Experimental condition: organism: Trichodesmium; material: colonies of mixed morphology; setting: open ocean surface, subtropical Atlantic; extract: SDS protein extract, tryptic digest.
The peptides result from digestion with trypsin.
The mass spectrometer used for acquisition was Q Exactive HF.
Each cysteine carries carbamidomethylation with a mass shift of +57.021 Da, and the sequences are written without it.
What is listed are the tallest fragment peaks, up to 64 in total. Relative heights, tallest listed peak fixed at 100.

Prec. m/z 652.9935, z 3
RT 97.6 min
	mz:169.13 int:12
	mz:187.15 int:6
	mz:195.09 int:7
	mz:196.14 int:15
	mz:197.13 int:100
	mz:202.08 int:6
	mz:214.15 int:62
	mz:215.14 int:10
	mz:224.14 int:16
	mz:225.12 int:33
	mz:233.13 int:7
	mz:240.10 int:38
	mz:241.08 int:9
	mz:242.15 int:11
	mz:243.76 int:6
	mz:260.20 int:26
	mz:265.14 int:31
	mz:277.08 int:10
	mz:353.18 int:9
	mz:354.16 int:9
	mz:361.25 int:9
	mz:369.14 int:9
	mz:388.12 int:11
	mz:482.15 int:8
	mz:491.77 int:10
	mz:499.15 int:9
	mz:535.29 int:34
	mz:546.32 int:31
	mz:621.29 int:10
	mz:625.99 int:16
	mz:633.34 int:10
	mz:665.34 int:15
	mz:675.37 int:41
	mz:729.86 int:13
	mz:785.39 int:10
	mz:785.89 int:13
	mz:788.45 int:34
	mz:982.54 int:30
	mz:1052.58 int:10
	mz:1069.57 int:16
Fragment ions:
- 187.15: int TL-CO
- 195.09: int GH
- 197.13: int TL-H2O
- 214.15: a2
- 215.14: int TL
- 224.14: b2-H2O
- 225.12: b2-NH3
- 242.15: b2
- 260.20: y2
- 277.08: int EM(ox)
- 353.18: b3-H2O
- 354.16: b3-NH3
- 361.25: y3
- 491.77: y9++
- 535.29: y10++
- 546.32: y5
- 633.34: y12-CH4SO++
- 665.34: y12++
- 675.37: y6
- 729.86: y13++
- 785.39: y14-NH3++
- 785.89: y14-NH3++ M+1
- 788.45: y7
- 982.54: y9
- 1069.57: y10
Peptide call: QLEQEM(ox)LSGHIEGQTLK, high
PTMs: oxidation on M6 | Chemical formula: C82H137N23O30S | Monoisotopic mass: 1955.9622 Da | Error: -1.8 ppm | Share of listed intensity explained: 74% | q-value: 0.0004 | Neutral mass: 1955.959 Da